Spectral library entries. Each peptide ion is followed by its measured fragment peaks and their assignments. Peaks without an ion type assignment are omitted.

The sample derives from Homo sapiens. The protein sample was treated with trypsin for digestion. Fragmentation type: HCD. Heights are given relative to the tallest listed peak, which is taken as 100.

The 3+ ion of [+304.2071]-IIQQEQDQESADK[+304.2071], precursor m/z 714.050
159.076 = 4 (int. SA)
230.113 = 6 (int. QE-CO)
240.098 = 26 (int. QE-H2O)
242.150 = 5 (int. IQ)
244.093 = 22 (int. QD)
257.124 = 6 (int. QQ)
258.108 = 22 (int. QE)
305.216 = 19 (whole tag)
355.124 = 13 (int. EQD-H2O)
368.155 = 4 (int. QQE-H2O)
372.151 = 4 (int. QDQ)
373.134 = 8 (int. EQD)
386.166 = 5 (int. QQE)
390.305 = 20 (a1)
418.300 = 86 (b1)
451.321 = 58 (y1)
503.389 = 4 (a2)
531.384 = 100 (b2)
566.348 = 61 (y2)
631.447 = 8 (a3)
637.385 = 36 (y3)
659.442 = 78 (b3)
706.407 = 5 (y4-H2O)
724.417 = 61 (y4)
759.505 = 6 (a4)
787.501 = 41 (b4)
835.448 = 9 (y5-H2O)
853.459 = 21 (y5)
888.548 = 8 (a5)
899.523 = 4 (b5-NH3)
916.543 = 39 (b5)
964.487 = 8 (y6-NH3)
1044.603 = 11 (b6)
1096.544 = 5 (y7)
1159.628 = 11 (b7)
Est. probability: 0.99

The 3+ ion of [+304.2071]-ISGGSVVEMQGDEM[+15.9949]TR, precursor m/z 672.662
175.119 = 13 (y1)
201.123 = 6 (int. VE-CO)
229.118 = 15 (int. VE)
259.140 = 4 (y2-NH3)
260.106 = 6 (int. MQ)
276.166 = 8 (y2)
305.215 = 3 (whole tag)
359.203 = 6 (y3-CH4SO)
390.304 = 4 (a1)
417.673 = 5 (y7-H2O++)
418.299 = 22 (b1)
423.201 = 4 (y3)
488.245 = 21 (y4-CH4SO)
505.331 = 10 (b2)
552.243 = 11 (y4)
562.353 = 5 (b3)
603.272 = 6 (y5-CH4SO)
619.374 = 22 (b4)
660.293 = 46 (y6-CH4SO)
667.269 = 6 (y5)
678.410 = 12 (a5)
688.395 = 54 (b5-H2O)
706.405 = 100 (b5)
724.291 = 35 (y6)
777.479 = 18 (a6)
787.463 = 18 (b6-H2O)
788.351 = 28 (y7-CH4SO)
805.474 = 86 (b6)
834.338 = 3 (y7-H2O)
835.323 = 8 (y7-NH3)
852.349 = 18 (y7)
904.542 = 18 (b7)
919.391 = 30 (y8-CH4SO)
983.389 = 12 (y8)
1033.584 = 19 (b8)
1048.433 = 27 (y9-CH4SO)
1112.432 = 9 (y9)
1147.501 = 11 (y10-CH4SO)
1211.498 = 3 (y10)
Est. probability: 0.99